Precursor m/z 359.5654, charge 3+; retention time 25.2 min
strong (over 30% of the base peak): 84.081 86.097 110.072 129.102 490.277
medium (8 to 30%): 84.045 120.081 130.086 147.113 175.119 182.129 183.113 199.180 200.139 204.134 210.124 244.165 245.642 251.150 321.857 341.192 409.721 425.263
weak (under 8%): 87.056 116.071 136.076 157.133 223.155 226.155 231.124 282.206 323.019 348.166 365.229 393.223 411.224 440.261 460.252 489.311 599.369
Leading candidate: VKHLLELPK
Probability correct: 99%
Alternative assignments: n/a
Mods: none; Chemical formula: C51H89N13O12; Calculated mass: 1075.6754 Da; Precursor mass error: -0.9 ppm; Explained intensity: 50%; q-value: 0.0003; Precursor neutral mass: 1075.674 Da
Peak annotations: 147.113 y1 +K, 244.165 y2 +P, 425.263 y7^2+, 489.311 y8^2+ +K, 365.229 b3 +VKH, 129.102 y1-18, 130.086 y1-17, 226.155 y2-18, 84.045 imm E-18, 84.081 imm K-17, 86.097 imm L/I, 110.072 imm H

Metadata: Proteolysis: trypsin. Mass spectrometer: Q Exactive HF.